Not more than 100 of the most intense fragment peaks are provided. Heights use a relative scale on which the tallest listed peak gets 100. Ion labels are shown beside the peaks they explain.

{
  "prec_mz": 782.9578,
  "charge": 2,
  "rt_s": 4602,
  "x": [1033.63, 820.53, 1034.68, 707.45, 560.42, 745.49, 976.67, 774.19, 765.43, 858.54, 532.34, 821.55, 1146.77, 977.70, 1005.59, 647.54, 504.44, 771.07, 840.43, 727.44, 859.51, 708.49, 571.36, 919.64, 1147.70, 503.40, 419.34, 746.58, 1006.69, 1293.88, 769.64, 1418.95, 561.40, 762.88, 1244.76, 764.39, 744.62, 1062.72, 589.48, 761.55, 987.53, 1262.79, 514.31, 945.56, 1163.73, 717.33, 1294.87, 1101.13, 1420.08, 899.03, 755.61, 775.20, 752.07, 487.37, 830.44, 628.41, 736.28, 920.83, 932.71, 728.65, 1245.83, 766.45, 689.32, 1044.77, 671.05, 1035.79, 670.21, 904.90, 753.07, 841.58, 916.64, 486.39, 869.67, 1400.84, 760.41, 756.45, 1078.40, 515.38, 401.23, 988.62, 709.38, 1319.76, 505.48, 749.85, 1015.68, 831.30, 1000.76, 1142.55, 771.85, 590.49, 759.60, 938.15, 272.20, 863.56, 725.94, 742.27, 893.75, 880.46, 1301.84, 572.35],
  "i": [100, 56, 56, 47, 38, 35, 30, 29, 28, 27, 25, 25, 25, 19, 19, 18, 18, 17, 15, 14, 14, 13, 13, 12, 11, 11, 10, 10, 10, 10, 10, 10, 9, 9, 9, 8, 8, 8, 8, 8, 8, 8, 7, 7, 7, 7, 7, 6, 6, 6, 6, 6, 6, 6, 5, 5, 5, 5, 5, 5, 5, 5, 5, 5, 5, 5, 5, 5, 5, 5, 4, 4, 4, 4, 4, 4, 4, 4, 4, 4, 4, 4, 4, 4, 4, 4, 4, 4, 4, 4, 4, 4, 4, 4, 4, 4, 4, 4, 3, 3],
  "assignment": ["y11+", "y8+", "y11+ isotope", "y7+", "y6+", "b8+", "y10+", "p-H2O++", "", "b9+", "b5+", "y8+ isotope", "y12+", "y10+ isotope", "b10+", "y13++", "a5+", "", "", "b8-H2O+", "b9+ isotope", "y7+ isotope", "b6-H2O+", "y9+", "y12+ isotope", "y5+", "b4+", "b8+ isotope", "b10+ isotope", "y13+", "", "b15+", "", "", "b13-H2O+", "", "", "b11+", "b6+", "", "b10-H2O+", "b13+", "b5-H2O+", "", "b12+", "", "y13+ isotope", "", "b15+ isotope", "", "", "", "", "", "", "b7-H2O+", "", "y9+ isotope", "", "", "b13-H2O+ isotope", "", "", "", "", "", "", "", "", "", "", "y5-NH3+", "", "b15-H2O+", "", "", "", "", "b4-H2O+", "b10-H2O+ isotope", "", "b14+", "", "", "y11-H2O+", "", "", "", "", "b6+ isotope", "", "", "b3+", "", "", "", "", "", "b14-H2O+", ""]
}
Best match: TGIFLGGVLFGTVGVK [99%]
PTMs: none
Calculated mass: 1563.9025 Da
Mass error: -0.9 ppm
Matched intensity: 73%
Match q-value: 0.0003
Order not shown by the fragments: T1-I3

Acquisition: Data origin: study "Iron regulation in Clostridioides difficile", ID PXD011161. The biological material was derived from Clostridioides difficile 050-P50-2011. Conditions of this sample: material: cells (cytoplasmic proteome); genotype: wild type; treatment: low iron; dose: 0.2 µM iron; time: exponential growth phase; medium: Clostridium difficile minimal medium (CDMM). The enzyme used for digestion was trypsin. Acquisition details: instrument LTQ Orbitrap Elite, fragmentation CID. Expect fragment mass errors of up to 0.5 m/z.